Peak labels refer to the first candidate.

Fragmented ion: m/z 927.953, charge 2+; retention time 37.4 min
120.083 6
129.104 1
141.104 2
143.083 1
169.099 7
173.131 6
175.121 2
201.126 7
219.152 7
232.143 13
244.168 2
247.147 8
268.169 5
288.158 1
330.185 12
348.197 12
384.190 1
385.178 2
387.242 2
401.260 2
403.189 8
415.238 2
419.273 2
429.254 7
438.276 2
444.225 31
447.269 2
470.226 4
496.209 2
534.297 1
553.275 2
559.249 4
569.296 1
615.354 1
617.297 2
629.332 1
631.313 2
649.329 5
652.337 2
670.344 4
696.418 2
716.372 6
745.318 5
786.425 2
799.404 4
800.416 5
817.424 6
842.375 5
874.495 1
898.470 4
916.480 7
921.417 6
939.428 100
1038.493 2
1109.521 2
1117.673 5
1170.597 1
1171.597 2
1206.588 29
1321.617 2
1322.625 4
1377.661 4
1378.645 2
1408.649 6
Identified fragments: y1+ (175.121); y2+ (232.143); y4+ (444.225); y5+ (559.249); y7+ (745.318); y8+ (842.375); y9+ (939.428); y10+ (1038.493); y11+ (1109.521); y12+ (1206.588); y13+ (1321.617); y14+ (1408.649); b2+ (247.147); b3+ (348.197); b4+ (447.269); b5+ (534.297); b6+ (649.329); b8+ (817.424); b9+ (916.480); y9-H2O+ (921.417); b3-H2O+ (330.185); b4-H2O+ (429.254); b6-H2O+ (631.313); b8-H2O+ (799.404); b9-H2O+ (898.470); a2+ (219.152); a4+ (419.273); int(PA-CO) (141.104); int(PA) (169.099); int(VT-CO) (173.131); int(VT) (201.126); int(PAV) (268.169); int(TVS) (288.158); int(TVSD) (403.189); int(PPGED) (496.209); Imm-F (120.083)
Sequences that fit: {"FVTVSDPAVPPGEDPDGR": 0.99}
Mods: none; Monoisotopic mass: 1853.8796 Da; Share of listed intensity explained: 83%; From protein: Valine--tRNA ligase (VARS1, P26640); Position in protein: 735-752; Observed mass: 1853.891 Da; Order not fixed by the main ion series: F1-V2, G12-E13, P15-D16

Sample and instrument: Biological source: Homo sapiens. The spectra were recorded with HCD fragmentation.